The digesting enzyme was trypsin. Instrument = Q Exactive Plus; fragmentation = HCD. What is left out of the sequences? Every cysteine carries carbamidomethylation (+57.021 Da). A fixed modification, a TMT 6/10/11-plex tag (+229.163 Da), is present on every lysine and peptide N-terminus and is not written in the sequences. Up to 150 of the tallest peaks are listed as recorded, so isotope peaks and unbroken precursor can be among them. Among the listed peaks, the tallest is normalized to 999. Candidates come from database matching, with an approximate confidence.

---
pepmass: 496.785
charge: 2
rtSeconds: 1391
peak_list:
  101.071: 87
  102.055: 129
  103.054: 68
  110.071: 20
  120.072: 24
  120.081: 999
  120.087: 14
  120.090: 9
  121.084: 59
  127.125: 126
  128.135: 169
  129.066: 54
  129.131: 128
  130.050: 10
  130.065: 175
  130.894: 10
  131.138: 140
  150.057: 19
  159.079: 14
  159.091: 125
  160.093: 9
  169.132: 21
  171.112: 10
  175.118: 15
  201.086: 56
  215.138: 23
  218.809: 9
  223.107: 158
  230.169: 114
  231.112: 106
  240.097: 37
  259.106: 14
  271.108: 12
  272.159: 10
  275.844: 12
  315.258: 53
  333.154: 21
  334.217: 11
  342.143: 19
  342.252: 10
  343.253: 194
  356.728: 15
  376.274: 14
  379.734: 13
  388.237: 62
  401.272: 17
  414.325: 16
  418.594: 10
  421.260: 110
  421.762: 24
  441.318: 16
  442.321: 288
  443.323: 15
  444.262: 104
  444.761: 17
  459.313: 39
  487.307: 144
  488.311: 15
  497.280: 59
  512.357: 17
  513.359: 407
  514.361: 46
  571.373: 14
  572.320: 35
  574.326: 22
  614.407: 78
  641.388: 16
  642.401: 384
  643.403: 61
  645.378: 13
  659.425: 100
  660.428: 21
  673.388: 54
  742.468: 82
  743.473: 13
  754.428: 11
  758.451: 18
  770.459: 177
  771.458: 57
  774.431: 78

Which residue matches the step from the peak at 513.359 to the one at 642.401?
The spacing comes out at 129.042. That corresponds to glutamate (E), residue mass 129.043.

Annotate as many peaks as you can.
223.107 y2 +FG, 343.253 b1 +L, 442.321 b2 +V, 513.359 b3 +A, 642.401 b4 +E, 770.459 b5 +Q, 333.154 y3-H2O, 315.258 a1, 414.325 a2, 614.407 a4, 742.468 a5, 171.112 VA internal, 201.086 AE internal, 101.071 immonium Q, 102.055 immonium E, 120.081 immonium F, 230.169 tag ion, 127.125 reporter, 128.135 reporter, 129.131 reporter, 131.138 reporter, 121.084 immonium F isotope, 443.323 b2 isotope, 514.361 b3 isotope, 643.403 b4 isotope, 743.473 a5 isotope, 771.458 b5 isotope

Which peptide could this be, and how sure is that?
LVAEQFG
Chance of being right: 90%

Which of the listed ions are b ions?
b1, b2, b3, b4 and b5.